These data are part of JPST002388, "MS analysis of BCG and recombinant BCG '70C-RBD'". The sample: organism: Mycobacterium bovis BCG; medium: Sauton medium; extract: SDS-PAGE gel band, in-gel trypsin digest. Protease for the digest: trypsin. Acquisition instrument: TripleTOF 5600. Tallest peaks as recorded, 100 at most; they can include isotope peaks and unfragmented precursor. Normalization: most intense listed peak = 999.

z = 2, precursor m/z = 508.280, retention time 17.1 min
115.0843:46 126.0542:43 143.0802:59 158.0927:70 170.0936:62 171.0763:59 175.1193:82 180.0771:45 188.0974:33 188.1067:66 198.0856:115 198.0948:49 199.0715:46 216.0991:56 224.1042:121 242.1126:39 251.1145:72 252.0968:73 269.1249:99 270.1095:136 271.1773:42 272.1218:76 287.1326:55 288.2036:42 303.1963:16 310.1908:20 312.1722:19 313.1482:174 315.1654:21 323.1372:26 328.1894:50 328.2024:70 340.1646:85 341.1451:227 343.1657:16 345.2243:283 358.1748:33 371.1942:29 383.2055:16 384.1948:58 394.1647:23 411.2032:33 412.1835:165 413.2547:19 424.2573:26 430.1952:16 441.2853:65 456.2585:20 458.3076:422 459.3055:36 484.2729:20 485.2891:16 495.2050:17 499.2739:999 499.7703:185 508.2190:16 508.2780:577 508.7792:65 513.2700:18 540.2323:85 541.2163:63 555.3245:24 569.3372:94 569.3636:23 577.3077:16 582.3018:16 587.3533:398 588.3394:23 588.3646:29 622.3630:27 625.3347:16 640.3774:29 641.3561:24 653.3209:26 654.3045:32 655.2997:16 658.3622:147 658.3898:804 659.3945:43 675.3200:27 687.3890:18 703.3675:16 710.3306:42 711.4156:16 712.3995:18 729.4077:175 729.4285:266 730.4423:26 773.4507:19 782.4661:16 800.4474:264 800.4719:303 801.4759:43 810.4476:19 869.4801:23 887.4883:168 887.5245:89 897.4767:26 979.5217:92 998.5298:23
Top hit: QSAAAELGLR
Assignment confidence: confident
Monoisotopic mass: 1014.5458 Da; Share of listed intensity explained: 70%; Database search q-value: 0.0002; Neutral mass: 1014.545 Da; Stretches of unproven order: none
Matched peaks: 143.0802 (internal-AA), 158.0927 (y1-NH3), 175.1193 (y1), 188.1067 (a2), 198.0856 (b2-H2O), 199.0715 (b2-NH3), 216.0991 (b2), 269.1249 (b3-H2O), 270.1095 (b3-NH3), 271.1773 (y2-NH3), 287.1326 (b3), 288.2036 (y2), 328.2024 (y3-NH3), 340.1646 (b4-H2O), 341.1451 (b4-NH3), 345.2243 (y3), 358.1748 (b4), 371.1942 (internal-AELG), 411.2032 (b5-H2O), 412.1835 (b5-NH3), 441.2853 (y4-NH3), 458.3076 (y4), 499.2739 (precursor-H2O^2+), 508.2780 (precursor^2+), 508.7792 (precursor^2+ iso1), 540.2323 (b6-H2O), 541.2163 (b6-NH3), 569.3372 (y5-H2O), 587.3533 (y5), 640.3774 (y6-H2O), 641.3561 (y6-NH3), 653.3209 (b7-H2O), 654.3045 (b7-NH3), 658.3898 (y6), 659.3945 (y6 iso1), 711.4156 (y7-H2O), 712.3995 (y7-NH3), 729.4285 (y7), 782.4661 (y8-H2O), 800.4719 (y8), 801.4759 (y8 iso1), 869.4801 (y9-H2O), 887.4883 (y9)